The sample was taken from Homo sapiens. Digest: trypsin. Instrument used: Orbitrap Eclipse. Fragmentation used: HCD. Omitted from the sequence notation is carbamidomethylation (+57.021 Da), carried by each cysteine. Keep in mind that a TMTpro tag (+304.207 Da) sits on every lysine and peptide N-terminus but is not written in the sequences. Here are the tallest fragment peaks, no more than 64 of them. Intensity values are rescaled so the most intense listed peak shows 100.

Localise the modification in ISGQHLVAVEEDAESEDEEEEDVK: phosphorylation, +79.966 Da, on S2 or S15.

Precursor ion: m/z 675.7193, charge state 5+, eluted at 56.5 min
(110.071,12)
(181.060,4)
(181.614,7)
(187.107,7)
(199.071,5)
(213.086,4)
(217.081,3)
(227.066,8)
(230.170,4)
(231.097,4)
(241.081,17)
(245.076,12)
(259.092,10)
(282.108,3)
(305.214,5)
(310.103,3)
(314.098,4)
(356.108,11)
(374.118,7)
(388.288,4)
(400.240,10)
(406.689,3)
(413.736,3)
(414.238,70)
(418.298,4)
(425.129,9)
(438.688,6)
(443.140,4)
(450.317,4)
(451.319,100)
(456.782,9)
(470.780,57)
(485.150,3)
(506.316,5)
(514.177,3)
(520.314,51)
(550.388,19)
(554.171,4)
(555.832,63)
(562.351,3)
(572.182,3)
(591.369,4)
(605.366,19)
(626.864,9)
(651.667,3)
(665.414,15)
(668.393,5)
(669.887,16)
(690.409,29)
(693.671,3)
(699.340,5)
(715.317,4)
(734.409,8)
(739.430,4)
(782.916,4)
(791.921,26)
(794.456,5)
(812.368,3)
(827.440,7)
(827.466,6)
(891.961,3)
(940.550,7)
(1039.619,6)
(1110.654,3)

For b5++ at 414.238, b6++ at 470.780 and b8++ at 555.832, S15 gives a match and placement on S2 gives none. Position of the modification: S15. Written out: ISGQHLVAVEEDAES[Phospho]EDEEEEDVK.

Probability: 99%
Interpreted peaks: 110.071 = immonium H, 217.081 = internal ED-CO, 227.066 = internal ED-H2O, 231.097 = internal EE-CO, 241.081 = internal EE-H2O, 245.076 = internal ED, 259.092 = internal EE, 305.214 = cleaved tag, 356.108 = internal EED-H2O, 374.118 = internal EED, 414.238 = b5++, 418.298 = b1, 451.319 = y1, 470.780 = b6++, 520.314 = b7++, 550.388 = y2, 555.832 = b8++, 562.351 = b3, 605.366 = b9++, 665.414 = y3, 669.887 = b10++, 690.409 = b4, 734.409 = b11++, 782.916 = b12-H2O++, 791.921 = b12++, 794.456 = y4, 812.368 = y11-H3PO4++, 827.440 = b13++, 827.466 = b5, 891.961 = b14++, 940.550 = b6, 1039.619 = b7, 1110.654 = b8